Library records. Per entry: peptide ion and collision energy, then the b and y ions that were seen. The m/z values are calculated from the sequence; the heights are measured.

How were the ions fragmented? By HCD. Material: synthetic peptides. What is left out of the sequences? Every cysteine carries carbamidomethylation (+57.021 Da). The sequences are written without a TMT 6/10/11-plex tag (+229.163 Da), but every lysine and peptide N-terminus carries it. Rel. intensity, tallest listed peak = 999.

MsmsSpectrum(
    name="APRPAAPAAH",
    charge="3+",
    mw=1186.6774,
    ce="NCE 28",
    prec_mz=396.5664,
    mzs=[156.077,227.114,277.684,298.151,301.207,317.669,395.204,397.248,444.246,445.774,466.241,481.293,516.811,634.331,793.488,961.578],
    intensities=[839,70,110,10,60,10,60,190,20,70,30,609,999,40,20,60],
    ion=["y1","y2","b3^2","y3","b1","y7^2","y4","b6^2","y9^2","b7^2","y5","b8^2","b9^2","y7","b6","b8"]
)

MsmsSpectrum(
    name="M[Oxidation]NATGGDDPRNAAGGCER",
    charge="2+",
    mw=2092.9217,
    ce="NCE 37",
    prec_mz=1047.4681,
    mzs=[175.119,304.162,377.206,491.249,521.214,544.257,562.286,578.235,649.272,663.333,716.305,720.309,802.348,834.352,859.369,892.403,1007.430,1087.506,1202.533],
    intensities=[90,10,20,10,10,639,20,20,20,10,60,40,20,50,30,40,480,999,70],
    ion=["y1","y2","b1","b2","y4","y10^2","b3","y5","y6","b4","y14^2","y7","y16^2","y8","y17^2","b7","b8","y10","y11"]
)

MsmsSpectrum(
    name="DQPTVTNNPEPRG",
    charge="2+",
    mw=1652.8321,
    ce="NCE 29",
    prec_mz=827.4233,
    mzs=[329.193,345.197,473.256,555.289,669.331,671.356,770.425,783.374,789.907,871.472,884.422,983.490,985.515,1084.538,1099.558,1181.591,1309.650,1325.653],
    intensities=[999,579,629,160,60,90,230,50,160,70,140,60,100,40,250,490,280,370],
    ion=["y3","b1","b2","y5","y6","b4","b5","y7","b12^2","b6","y8","y9","b7","y10","b8","y11","y12","b10"]
)

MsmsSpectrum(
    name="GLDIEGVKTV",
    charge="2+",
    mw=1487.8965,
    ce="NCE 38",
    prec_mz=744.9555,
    mzs=[287.192,400.276,515.303,576.392,628.387,635.892,675.460,686.416,732.482,757.429,814.451,861.524,913.519,974.608,1089.635,1202.719],
    intensities=[200,160,999,260,150,310,60,150,290,280,190,140,160,220,80,30],
    ion=["b1","b2","b3","y3","b4","b8^2","y4","b9^2","y5","b5","b6","y6","b7","y7","y8","y9"]
)

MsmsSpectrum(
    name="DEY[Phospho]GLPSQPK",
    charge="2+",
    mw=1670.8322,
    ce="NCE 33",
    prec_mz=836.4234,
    mzs=[345.197,376.276,473.328,474.240,601.387,688.419,717.269,774.291,785.472,887.375,898.556,955.577,984.428,1071.460,1198.607,1199.518,1327.650],
    intensities=[300,80,999,150,70,40,80,110,559,430,30,40,20,20,20,90,10],
    ion=["b1","y1","y2","b2","y3","y4","b3","b4","y5","b5","y6","y7","b6","b7","y8","b8","y9"]
)

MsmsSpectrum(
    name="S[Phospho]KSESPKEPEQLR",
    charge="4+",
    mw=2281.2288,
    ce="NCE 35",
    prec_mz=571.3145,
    mzs=[175.119,288.203,377.717,386.203,397.169,416.262,485.754,504.619,529.270,545.304,613.359,622.999,629.363,642.357,656.875,665.685,703.380,721.396,764.912,771.400],
    intensities=[989,60,60,50,110,180,130,90,40,999,270,250,200,360,300,120,170,100,80,100],
    ion=["y1","y2","b2^2","y6^2","b1","y3","b4^2","b7^3","b5^2","y4","y8^2","b10^3","y12^3","y5","y9^2","b11^3","b12^3","y10^2","y11^2","y6"]
)